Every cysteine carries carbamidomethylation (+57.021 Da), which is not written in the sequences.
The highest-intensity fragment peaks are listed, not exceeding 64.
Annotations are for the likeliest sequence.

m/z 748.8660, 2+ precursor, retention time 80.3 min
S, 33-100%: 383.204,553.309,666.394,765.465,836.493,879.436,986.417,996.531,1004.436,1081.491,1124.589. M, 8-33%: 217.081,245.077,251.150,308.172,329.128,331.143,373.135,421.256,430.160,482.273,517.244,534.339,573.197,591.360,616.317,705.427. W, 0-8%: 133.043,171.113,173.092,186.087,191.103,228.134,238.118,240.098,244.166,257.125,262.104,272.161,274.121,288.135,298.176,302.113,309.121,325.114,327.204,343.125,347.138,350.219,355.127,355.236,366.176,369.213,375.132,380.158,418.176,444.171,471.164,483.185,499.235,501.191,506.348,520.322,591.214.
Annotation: y3 = 383.204, y4 = 482.273, y5 = 553.309, y6 = 666.394, y7 = 765.465, y8 = 836.493, y9 = 996.531, y11 = 1124.589, b2 = 245.077, b3 = 373.135, b4 = 430.160, b5 = 501.191, y2-H2O = 228.134, y3-NH3 = 366.176, b3-H2O = 355.127, b5-H2O = 483.185, a2 = 217.081, internal AV = 171.113, internal QG = 186.087, internal HL = 251.150, internal QGA = 257.125, internal AVH = 308.172, internal CAV = 331.143, internal VHL = 350.219, internal AVLA = 355.236, internal LAVH = 421.256, imm. C(cam) = 133.043
Likeliest peptide: DEQGACAVLAVHLN (0.90)
Formula: C62H101N19O22S | Share of listed intensity explained: 54% | Source protein: Macrophage-capping protein (CAPG, P40121) | Protein positions: 72-85 | Precursor neutral mass: 1495.717 Da | Peptide ends: one end was not made by the enzyme | Order not fixed by the main ion series: D1-E2, H12-N14

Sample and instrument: The biological source of the sample is Homo sapiens. The study asks whether the tumor extracellular matrix directly educates tumor-associated macrophage phenotypes in ovarian cancer omental metastasis. Patient metastatic tissues were decellularized, and their ECM composition was profiled by ECM-focused proteomics; these profiles were grouped into ECM composition groups and related to disease score and immune cell counts. Monocytes were then cultured on the decellularized tissues. Conditions of this sample: clinical group: ovarian cancer metastasis; extract: ECM enrichment, urea solubilization, trypsin digest. Protein cleavage by trypsin. Note that the instrument was Q Exactive.